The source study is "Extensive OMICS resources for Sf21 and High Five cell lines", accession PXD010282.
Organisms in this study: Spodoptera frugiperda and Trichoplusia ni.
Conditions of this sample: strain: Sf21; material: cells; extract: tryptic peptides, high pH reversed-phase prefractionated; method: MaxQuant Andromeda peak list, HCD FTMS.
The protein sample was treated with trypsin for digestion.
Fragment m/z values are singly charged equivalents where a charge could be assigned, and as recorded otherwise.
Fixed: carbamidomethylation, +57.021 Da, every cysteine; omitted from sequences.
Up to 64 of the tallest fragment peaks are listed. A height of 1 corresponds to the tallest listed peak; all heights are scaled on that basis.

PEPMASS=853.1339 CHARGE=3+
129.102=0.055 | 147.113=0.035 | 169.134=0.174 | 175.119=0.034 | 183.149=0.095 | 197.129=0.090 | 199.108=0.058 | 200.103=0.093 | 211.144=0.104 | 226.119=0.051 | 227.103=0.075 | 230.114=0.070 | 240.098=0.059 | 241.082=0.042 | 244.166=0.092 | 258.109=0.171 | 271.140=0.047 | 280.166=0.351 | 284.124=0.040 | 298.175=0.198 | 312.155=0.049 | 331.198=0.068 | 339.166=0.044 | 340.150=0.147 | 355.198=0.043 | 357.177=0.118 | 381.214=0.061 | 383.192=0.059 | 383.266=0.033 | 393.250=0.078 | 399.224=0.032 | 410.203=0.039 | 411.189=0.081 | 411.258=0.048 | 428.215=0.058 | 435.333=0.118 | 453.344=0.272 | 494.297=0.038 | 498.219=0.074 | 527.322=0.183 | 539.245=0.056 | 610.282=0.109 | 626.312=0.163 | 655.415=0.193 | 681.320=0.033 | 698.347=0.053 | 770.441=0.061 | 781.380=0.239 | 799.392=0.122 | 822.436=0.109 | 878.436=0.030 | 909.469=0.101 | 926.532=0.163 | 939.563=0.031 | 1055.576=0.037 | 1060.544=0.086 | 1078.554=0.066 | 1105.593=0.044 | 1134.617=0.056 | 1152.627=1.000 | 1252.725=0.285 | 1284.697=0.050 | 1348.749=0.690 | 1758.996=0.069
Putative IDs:
#1 QEVAQAATPLSIPVPEGVDKPVSPK | 0.99
PTMs: none | Elemental formula: C114H189N29O37 | Mass error: -0.0 ppm | Cleavages seen: 15 of 24 | Observed mass: 2556.380 Da
Ion assignments: y1 at 147.113, y2 at 244.166, y3 at 331.198, y5 at 527.322, y6 at 655.415, y7 at 770.441, y9 at 926.532, y10 at 1055.576, y11 at 1152.627, y13 at 1348.749, y17 at 1758.996, b2 at 258.109, b3 at 357.177, b4 at 428.215, b7 at 698.347, b8 at 799.392, y1-18 at 129.102, y11-18 at 1134.617, b2-18 at 240.098, b2-17 at 241.082, b3-18 at 339.166, b3-17 at 340.150, b4-18 at 410.203, b4-17 at 411.189, b5-17 at 539.245, b6-17 at 610.282, b7-17 at 681.320, b8-18 at 781.380, b9-18 at 878.436, b11-18 at 1078.554, b22-17(2+) at 1105.593, a2 at 230.114, int. PV-28 at 169.134, int. PL-28 at 183.149, int. PV at 197.129, int. TP at 199.108, int. AQ at 200.103, int. PL at 211.144, int. PE at 227.103, int. AQA at 271.140, int. PLS-18 at 280.166, int. PEG at 284.124, int. PLS at 298.175, int. PVSP at 381.214, int. VPEG at 383.192, int. TPLS at 399.224, int. PLSI at 411.258, int. PEGVD at 498.219, int. PEGVDK at 626.312